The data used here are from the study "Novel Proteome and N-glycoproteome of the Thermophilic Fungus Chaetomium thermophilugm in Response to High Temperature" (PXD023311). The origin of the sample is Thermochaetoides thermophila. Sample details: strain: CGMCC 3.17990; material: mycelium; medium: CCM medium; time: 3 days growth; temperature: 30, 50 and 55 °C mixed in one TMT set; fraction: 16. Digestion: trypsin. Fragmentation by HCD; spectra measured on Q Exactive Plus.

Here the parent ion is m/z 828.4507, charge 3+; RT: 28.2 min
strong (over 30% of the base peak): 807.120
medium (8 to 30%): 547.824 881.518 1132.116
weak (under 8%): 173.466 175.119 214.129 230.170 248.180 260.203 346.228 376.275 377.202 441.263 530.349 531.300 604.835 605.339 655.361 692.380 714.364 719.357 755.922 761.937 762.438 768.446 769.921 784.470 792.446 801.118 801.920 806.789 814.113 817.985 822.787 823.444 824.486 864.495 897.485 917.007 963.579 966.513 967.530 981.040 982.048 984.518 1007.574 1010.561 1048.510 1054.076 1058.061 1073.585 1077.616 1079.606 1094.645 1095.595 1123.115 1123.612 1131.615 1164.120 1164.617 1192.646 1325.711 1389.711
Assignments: y1 (175.119), y7 (784.470), y8 (881.518), y8(2+) (441.263), y10 (1094.645), y10(2+) (547.824), y11(2+) (605.339), y14(2+) (761.937), y18(2+) (982.048), y19(2+) (1010.561), y20(2+) (1054.076), b1 (377.202), b5 (719.357), b8 (1048.510), b11 (1389.711), b13(2+) (801.920), y8-17 (864.495), y10-17 (1077.616), y11-17 (1192.646), b5-64 (655.361), b6-64 (768.446), b7-64 (897.485), b8-64 (984.518), b11-64 (1325.711), p-64(3+) (807.120), cleaved tag (230.170), y14(2+)+i (762.438)
Possible peptides:
- [+229.1629]-M[+15.9949]SGPTLESILDGRPPVTVNVR: confident, 99%
Formula: C104[13C]4H184N29[15N]O34S
Intensity explained: 68%
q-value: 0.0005
Taxon: Chaetomium thermophilum
Neutral mass: 2482.330 Da